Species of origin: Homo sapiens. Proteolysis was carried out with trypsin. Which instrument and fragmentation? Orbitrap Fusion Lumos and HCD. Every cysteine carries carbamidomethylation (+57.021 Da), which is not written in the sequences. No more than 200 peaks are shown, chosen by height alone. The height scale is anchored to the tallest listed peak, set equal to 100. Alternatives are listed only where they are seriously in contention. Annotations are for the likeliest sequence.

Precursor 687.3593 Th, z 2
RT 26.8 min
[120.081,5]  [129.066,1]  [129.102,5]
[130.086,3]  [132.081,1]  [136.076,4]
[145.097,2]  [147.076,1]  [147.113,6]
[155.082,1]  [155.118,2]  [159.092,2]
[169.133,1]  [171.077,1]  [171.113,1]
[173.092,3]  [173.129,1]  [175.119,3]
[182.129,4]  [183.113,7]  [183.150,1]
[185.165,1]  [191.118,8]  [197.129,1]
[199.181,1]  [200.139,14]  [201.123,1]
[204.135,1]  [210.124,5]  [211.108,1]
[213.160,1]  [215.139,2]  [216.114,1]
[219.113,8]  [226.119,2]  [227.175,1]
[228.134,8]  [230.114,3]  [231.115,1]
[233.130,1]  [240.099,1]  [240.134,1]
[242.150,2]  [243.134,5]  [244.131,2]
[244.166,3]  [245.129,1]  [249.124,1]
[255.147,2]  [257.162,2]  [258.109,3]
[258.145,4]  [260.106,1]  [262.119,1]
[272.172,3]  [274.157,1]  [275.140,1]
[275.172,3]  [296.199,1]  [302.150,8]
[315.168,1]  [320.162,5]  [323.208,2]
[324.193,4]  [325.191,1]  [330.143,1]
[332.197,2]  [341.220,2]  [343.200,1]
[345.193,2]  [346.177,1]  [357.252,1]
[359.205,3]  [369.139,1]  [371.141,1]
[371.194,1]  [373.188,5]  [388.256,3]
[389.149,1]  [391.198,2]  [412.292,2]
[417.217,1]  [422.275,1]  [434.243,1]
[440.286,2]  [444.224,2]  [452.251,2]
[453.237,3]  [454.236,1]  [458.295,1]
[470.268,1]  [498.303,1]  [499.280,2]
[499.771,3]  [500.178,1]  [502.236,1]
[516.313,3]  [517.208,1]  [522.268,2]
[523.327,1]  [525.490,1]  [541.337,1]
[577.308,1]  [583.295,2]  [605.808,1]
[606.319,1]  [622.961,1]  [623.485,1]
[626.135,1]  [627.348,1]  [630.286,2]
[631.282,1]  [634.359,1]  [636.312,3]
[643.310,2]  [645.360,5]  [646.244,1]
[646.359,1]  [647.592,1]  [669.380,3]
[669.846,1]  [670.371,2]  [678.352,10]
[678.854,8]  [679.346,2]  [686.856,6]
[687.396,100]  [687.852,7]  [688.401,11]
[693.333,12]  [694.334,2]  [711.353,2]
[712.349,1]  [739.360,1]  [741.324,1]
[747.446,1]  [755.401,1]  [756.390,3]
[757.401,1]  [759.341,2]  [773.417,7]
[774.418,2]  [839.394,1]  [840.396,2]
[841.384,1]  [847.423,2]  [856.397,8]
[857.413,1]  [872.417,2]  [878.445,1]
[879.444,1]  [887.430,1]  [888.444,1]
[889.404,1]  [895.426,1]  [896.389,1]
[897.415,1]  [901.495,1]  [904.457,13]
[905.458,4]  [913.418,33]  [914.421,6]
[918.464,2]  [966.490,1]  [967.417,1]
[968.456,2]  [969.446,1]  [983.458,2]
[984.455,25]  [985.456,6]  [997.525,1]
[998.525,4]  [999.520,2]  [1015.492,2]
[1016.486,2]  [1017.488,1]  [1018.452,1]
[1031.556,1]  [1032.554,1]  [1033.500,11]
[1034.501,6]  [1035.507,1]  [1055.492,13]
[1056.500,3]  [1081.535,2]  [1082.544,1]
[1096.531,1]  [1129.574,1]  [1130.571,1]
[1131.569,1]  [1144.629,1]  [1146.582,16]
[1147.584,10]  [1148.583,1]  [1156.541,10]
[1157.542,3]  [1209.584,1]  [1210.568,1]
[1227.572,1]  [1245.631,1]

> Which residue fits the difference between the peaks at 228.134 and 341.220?
Gap of 113.086 observed, consistent with residue mass 113.084 for leucine or isoleucine (L/I).

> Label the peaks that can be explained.
1146.58 y9 | 200.14 a2 | 904.46 y7 | 1033.50 y8 | 1147.58 y9 isotope | 678.35 precursor-H2O²⁺ | 228.13 b2 | 678.85 precursor-H2O²⁺ isotope | 773.42 y6 | 1034.50 y8 isotope | 147.11 y1 | 645.36 y5 | 210.12 b2-H2O | 129.10 y1-H2O | 258.15 y2-NH3 | 905.46 y7 isotope | 324.19 b3-NH3 | 388.26 y3 | 756.39 y6-NH3 | 130.09 y1-NH3 | 275.17 y2 | 453.24 b4-NH3 | 516.31 y4 | 452.25 b4-H2O | 1015.49 y8-H2O | 1081.54 b9-H2O | 968.46 b8-H2O | 840.40 b7-H2O | 323.21 b3-H2O | 341.22 b3 | 774.42 y6 isotope | 711.35 b6-H2O | 257.16 y2-H2O | 583.30 b5-H2O | 1209.58 b10-H2O | 887.43 y7-NH3 | 211.11 b2-NH3 | 1148.58 y9 2nd isotope | 371.14 EMQ-H2O internal | 1082.54 b9-H2O isotope | 841.38 b7-NH3 | 371.19 EQL internal | 389.15 EMQ internal | 755.40 y6-H2O | 1210.57 b10-NH3 | 646.36 y5 isotope | 1035.51 y8 2nd isotope | 498.30 y4-H2O | 502.24 LEMQ internal | 517.21 MQEQ internal | 627.35 y5-H2O

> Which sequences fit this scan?
QVLEMQEQLQK
Estimated probability: 0.99
Alternative assignments: nothing close